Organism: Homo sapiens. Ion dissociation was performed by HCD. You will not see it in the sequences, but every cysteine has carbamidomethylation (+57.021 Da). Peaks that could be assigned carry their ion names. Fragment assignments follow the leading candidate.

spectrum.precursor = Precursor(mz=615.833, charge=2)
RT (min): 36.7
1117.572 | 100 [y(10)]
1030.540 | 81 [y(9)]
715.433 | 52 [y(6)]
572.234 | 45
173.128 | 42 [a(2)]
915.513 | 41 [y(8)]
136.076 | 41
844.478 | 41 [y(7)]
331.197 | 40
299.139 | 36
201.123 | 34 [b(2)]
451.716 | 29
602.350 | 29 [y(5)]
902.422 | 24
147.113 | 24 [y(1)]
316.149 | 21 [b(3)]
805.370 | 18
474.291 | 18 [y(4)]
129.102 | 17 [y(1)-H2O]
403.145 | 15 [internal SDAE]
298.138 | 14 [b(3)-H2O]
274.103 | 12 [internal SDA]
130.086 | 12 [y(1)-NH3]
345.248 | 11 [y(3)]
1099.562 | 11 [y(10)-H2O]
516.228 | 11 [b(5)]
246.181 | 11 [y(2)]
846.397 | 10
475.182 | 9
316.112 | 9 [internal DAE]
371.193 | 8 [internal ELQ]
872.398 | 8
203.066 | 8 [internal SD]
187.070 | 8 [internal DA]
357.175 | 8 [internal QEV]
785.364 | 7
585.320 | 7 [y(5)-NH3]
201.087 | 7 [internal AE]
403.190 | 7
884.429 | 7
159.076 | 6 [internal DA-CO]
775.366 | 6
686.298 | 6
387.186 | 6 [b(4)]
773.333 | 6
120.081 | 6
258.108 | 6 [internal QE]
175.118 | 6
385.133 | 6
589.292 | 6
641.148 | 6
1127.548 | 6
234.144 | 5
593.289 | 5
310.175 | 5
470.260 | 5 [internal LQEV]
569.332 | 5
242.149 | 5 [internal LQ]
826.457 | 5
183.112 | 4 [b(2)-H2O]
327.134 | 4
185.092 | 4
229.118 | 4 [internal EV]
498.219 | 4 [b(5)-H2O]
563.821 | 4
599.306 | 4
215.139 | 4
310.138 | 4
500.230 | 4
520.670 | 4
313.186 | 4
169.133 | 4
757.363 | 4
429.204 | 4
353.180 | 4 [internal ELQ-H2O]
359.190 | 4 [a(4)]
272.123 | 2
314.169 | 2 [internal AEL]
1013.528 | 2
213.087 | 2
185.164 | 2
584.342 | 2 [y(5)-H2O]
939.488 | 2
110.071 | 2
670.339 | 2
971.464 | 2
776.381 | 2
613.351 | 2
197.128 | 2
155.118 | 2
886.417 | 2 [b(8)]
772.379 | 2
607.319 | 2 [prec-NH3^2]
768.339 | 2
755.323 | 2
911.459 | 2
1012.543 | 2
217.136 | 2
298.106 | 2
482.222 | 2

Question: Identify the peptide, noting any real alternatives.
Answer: ISDAELQEVVK [99%]

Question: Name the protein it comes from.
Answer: Cell division cycle 5-like protein (CDC5L, Q99459), residues 302 to 312.

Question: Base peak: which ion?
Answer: It is y(10) at m/z 1117.572: the last 10 residues (SDAELQEVVK), charge 1+.